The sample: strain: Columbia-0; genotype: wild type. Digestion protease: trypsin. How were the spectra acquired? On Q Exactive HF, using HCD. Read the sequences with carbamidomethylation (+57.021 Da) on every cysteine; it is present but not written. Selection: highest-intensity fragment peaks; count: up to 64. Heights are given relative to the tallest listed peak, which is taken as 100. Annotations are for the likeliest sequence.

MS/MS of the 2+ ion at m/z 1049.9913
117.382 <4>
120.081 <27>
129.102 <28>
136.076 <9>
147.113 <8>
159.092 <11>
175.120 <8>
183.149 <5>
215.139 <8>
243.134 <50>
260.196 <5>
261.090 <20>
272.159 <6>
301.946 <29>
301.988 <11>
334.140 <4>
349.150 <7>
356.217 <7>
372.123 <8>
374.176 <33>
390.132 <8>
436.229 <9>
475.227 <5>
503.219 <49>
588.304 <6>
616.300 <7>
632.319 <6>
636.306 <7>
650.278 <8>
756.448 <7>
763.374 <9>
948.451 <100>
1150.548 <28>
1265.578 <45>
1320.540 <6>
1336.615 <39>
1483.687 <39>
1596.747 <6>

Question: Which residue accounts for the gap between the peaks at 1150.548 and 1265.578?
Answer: Between the peaks lies a gap of 115.030, matching aspartate (D), for which the residue mass is 115.027.

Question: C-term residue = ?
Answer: Arginine, R.

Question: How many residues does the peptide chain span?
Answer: Number of residues: 18.

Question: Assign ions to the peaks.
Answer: 175.120 is y1 +R, 436.229 is y3 +NF, 636.306 is y5 +AE, 948.451 is y8 +PNT, 1150.548 is y10 +TT, 1265.578 is y11 +D, 1336.615 is y12 +A, 1483.687 is y13 +F, 1596.747 is y14 +L, 243.134 is b2 +IE, 374.176 is b3 +M, 503.219 is b4 +E, 616.300 is b5 +L, 763.374 is b6 +F, 215.139 is a2, 588.304 is a5, 261.090 is int. EM, 334.140 is int. FAD, 372.123 is int. EME-H2O, 390.132 is int. EME, 120.081 is F immonium

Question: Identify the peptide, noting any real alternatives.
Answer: IEMELFADTTPNTAENFR (confidence 99%)

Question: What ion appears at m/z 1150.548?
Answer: m/z 1150.548 is identified as y10, representing the last 10 residues (TTPNTAENFR), charge 1+.

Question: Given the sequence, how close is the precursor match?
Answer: Error +0.2 ppm vs. calculated m/z 1049.9911.

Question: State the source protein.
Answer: Peptidyl-prolyl cis-trans isomerase CYP18-4 (CYP18-4, Q42406), residues 20 to 37.

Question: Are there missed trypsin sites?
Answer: Count: 0.